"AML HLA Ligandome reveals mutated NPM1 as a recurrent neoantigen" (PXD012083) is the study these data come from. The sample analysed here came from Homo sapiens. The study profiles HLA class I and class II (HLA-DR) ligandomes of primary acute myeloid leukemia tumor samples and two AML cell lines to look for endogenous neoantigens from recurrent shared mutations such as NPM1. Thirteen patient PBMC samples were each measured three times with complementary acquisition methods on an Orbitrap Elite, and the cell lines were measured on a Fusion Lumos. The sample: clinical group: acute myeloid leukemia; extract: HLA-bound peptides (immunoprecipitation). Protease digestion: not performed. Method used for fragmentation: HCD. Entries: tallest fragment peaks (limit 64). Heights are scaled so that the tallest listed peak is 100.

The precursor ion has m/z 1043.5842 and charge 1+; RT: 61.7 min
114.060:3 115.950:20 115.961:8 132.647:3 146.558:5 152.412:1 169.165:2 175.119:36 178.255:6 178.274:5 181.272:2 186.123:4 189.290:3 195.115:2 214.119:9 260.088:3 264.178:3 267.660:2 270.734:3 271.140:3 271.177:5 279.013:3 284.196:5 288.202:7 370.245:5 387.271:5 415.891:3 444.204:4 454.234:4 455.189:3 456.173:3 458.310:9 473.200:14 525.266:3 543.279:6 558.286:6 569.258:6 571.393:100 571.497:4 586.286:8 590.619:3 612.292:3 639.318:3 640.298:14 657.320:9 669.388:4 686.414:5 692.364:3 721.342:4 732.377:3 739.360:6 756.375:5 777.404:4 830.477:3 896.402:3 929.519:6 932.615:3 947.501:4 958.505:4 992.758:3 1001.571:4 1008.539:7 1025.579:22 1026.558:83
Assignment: NVGSDIAVLR (0.99)
Formula: C44H78N14O15 | Bonds covered: 8 of 9 | Taxon: Homo sapiens | Observed mass: 1042.577 Da
Marked peaks:
114.060 3 ?
115.950 20 ?
115.961 8 ?
132.647 3 ?
146.558 5 ?
152.412 1 ?
169.165 2 ?
175.119 36 y1
178.255 6 ?
178.274 5 ?
181.272 2 ?
186.123 4 a2
189.290 3 ?
195.115 2 ?
214.119 9 b2
260.088 3 int. GSD
264.178 3 ?
267.660 2 ?
270.734 3 ?
271.140 3 b3
271.177 5 ?
279.013 3 ?
284.196 5 int. IAV
288.202 7 y2
370.245 5 ?
387.271 5 y3
415.891 3 ?
444.204 4 ?
454.234 4 ?
455.189 3 b5-H2O
456.173 3 b5-NH3
458.310 9 y4
473.200 14 b5
525.266 3 ?
543.279 6 ?
558.286 6 a6
569.258 6 b6-NH3
571.393 100 y5
571.497 4 ?
586.286 8 b6
590.619 3 ?
612.292 3 ?
639.318 3 b7-H2O
640.298 14 b7-NH3
657.320 9 b7
669.388 4 y6-NH3
686.414 5 y6
692.364 3 ?
721.342 4 ?
732.377 3 ?
739.360 6 b8-NH3
756.375 5 ?
777.404 4 ?
830.477 3 y8
896.402 3 ?
929.519 6 ?
932.615 3 ?
947.501 4 ?
958.505 4 ?
992.758 3 ?
1001.571 4 ?
1008.539 7 ?
1025.579 22 prec-H2O
1026.558 83 prec-NH3